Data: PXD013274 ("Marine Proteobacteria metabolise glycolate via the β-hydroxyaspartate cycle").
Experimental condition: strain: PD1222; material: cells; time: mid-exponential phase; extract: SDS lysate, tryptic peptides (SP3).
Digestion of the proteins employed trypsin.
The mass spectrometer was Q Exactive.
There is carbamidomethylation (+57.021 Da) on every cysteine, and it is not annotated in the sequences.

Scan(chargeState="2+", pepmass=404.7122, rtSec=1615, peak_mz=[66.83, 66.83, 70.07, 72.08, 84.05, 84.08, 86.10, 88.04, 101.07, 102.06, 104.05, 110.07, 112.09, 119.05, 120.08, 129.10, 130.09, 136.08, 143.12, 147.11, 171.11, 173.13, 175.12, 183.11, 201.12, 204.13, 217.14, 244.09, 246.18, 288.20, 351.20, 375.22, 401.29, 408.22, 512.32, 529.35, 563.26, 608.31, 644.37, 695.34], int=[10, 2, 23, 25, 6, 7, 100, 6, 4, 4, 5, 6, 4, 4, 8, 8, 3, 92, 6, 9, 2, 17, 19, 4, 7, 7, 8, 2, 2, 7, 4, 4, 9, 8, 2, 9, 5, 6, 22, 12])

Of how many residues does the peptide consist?
Number of residues: 8.

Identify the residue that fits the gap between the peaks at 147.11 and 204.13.
The step is 57.02; glycine (G) has residue mass 57.02 and matches it.

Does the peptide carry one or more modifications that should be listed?
The answer is no.

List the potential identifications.
LSAEGFGK - secure

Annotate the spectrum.
mz,ion
84.05,imm. E-H2O
84.08,imm. K-NH3
86.10,imm. L/I
102.06,imm. E
120.08,imm. F
129.10,y1-H2O
130.09,y1-NH3
147.11,y1
173.13,a2
183.11,b2-H2O
201.12,b2
204.13,y2
351.20,y3
408.22,y4
608.31,y6
695.34,y7

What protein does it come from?
Putative ferric uptake regulator, Fur family (Pden_4139, A1B9K9), residues 65 to 72.